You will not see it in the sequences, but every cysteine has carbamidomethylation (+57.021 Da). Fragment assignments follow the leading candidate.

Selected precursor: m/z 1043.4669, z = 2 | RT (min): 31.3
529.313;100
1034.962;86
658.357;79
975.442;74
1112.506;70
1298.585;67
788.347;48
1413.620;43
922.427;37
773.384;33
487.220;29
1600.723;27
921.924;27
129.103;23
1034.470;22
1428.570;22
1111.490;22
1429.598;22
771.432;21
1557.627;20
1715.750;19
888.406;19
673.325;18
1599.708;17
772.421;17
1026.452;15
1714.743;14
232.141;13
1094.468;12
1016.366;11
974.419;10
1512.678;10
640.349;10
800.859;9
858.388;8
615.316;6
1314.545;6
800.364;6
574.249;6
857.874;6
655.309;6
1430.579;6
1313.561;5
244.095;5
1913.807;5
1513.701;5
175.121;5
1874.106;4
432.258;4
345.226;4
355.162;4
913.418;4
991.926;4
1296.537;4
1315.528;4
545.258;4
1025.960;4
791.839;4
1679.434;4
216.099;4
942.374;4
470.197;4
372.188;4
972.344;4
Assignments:
| m/z | ion |
|---|---|
| 175.121 | y1 +R |
| 232.141 | y2 +G |
| 345.226 | y3 +L |
| 432.258 | y4 +S |
| 529.313 | y5 +P |
| 658.357 | y6 +E |
| 773.384 | y7 +D |
| 888.406 | y8 +D |
| 975.442 | y9 +S |
| 1112.506 | y10 +H |
| 1298.585 | y11 +W |
| 1413.620 | y12 +D |
| 1512.678 | y13 +V |
| 1599.708 | y14 +S |
| 800.364 | y14(2+) |
| 1714.743 | y15 +D |
| 857.874 | y15(2+) |
| 921.924 | y16(2+) +K |
| 244.095 | b2 +NE |
| 372.188 | b3 +K |
| 487.220 | b4 +D |
| 574.249 | b5 +S |
| 673.325 | b6 +V |
| 788.347 | b7 +D |
| 974.419 | b8 +W |
| 1111.490 | b9 +H |
| 1313.561 | b11 +SD |
| 1428.570 | b12 +D |
| 1557.627 | b13 +E |
| 640.349 | y6-H2O |
| 791.839 | y14-NH3(2+) |
| 913.418 | y16-NH3(2+) |
| 355.162 | b3-NH3 |
| 470.197 | b4-NH3 |
| 655.309 | b6-H2O |
| 1094.468 | b9-NH3 |
| 1296.537 | b11-NH3 |
| 216.099 | a2 |
| 1034.470 | precursor-H2O(2+) |
| 1034.962 | precursor-NH3(2+) |
| 800.859 | y14(2+) isotope |
| 922.427 | y16(2+) isotope |
| 1600.723 | y14 isotope |
| 1715.750 | y15 isotope |
Peptide matches:
1. NEKDSVDWHSDDEPSLGR: firm, 99%
Mods: none
Elemental formula: C86H128N26O35
Theoretical neutral mass: 2084.9035 Da
Mass error: +7.5 ppm
Matched intensity: 85%
Cleavages seen: 16 of 17
From protein: Alpha-ketoglutarate-dependent dioxygenase alkB homolog 3 (ALKBH3, Q96Q83)
Protein positions: 183-200
Neutral mass: 2084.919 Da

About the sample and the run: Species: Homo sapiens. Proteins were cut into peptides with trypsin. Precursors were fragmented using HCD.